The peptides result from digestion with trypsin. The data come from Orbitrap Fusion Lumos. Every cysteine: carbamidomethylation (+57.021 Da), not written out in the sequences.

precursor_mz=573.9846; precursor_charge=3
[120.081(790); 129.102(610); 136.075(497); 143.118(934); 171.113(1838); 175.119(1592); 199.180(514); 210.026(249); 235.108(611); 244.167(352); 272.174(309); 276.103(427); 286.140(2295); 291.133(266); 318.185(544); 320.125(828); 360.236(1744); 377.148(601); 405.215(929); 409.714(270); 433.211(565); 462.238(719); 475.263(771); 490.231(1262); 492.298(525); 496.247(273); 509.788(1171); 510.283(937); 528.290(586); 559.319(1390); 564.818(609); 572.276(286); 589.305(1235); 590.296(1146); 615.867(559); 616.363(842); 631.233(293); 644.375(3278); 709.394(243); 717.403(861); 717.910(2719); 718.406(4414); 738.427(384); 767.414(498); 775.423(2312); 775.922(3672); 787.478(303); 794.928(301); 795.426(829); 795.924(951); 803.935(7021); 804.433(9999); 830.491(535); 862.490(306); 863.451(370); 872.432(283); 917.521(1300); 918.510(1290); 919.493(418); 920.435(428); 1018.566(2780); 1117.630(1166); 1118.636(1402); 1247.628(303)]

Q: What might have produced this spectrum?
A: IGDFGLVTSLKNDGKR (99%)

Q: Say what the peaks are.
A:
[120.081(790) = F immonium; 129.102(610) = ?; 136.075(497) = ?; 143.118(934) = a2; 171.113(1838) = b2; 175.119(1592) = y1; 199.180(514) = ?; 210.026(249) = ?; 235.108(611) = ?; 244.167(352) = ?; 272.174(309) = ?; 276.103(427) = ?; 286.140(2295) = b3; 291.133(266) = ?; 318.185(544) = int. FGL; 320.125(828) = int. GDF; 360.236(1744) = y3; 377.148(601) = int. GDFG; 405.215(929) = a4; 409.714(270) = ?; 433.211(565) = b4; 462.238(719) = a5; 475.263(771) = y4; 490.231(1262) = b5; 492.298(525) = ?; 496.247(273) = ?; 509.788(1171) = y9^2; 510.283(937) = ?; 528.290(586) = ?; 559.319(1390) = y10^2; 564.818(609) = ?; 572.276(286) = y5-17; 589.305(1235) = y5; 590.296(1146) = ?; 615.867(559) = y11^2; 616.363(842) = y11^2 13C; 631.233(293) = ?; 644.375(3278) = y12^2; 709.394(243) = y13-17^2; 717.403(861) = y6; 717.910(2719) = y13^2; 718.406(4414) = y13^2 13C; 738.427(384) = ?; 767.414(498) = ?; 775.423(2312) = y14^2; 775.922(3672) = y14^2 13C; 787.478(303) = ?; 794.928(301) = y15-18^2; 795.426(829) = y15-17^2; 795.924(951) = y15-17^2 13C; 803.935(7021) = y15^2; 804.433(9999) = y15^2 13C; 830.491(535) = y7; 862.490(306) = ?; 863.451(370) = ?; 872.432(283) = ?; 917.521(1300) = y8; 918.510(1290) = ?; 919.493(418) = ?; 920.435(428) = ?; 1018.566(2780) = y9; 1117.630(1166) = y10; 1118.636(1402) = y10 13C; 1247.628(303) = ?]

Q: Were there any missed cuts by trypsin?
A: Count: 2. Location: after K11 and K15.